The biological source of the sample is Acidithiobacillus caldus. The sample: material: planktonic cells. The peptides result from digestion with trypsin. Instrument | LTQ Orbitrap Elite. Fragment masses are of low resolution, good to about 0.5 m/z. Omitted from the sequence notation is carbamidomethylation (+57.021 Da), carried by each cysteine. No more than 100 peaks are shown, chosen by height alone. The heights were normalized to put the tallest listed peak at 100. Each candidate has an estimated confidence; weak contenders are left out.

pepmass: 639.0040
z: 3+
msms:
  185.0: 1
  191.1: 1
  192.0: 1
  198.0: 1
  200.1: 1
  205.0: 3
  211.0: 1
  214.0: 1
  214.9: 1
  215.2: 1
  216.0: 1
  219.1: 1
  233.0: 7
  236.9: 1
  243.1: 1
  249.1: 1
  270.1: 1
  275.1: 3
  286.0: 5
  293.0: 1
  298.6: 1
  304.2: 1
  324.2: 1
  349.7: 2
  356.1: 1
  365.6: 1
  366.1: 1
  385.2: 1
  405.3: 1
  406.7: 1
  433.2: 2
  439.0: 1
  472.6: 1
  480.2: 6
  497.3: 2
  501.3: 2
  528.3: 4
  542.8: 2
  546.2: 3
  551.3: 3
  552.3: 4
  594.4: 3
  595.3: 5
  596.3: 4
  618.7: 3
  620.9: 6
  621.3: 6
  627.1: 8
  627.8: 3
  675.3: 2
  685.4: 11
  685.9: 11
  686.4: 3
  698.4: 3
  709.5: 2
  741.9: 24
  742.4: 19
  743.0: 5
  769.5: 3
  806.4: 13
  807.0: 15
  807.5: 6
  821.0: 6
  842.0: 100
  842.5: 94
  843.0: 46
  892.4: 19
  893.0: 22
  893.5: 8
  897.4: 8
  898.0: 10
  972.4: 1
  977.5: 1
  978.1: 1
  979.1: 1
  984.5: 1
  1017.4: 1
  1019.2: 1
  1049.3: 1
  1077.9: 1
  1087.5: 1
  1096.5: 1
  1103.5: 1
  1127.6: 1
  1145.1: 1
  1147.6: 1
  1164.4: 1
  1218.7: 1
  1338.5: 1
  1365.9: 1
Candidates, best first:
- MTAELENPYILLHDKK, very high
PTMs: none
Chemical formula: C86H139N21O26S
Mass error: -1.0 ppm
Protein's organism: Acidithiobacillus caldus
Labelled peaks: {"205.0": "a2", "233.0": "b2", "275.1": "y2", "286.0": "b3-H2O", "433.2": "b4", "528.3": "b5-H2O", "546.2": "b5", "620.9": "y10++", "685.4": "y11++", "741.9": "y12++", "806.4": "y13++", "821.0": "b14++", "842.0": "y14++", "893.0": "y15++"}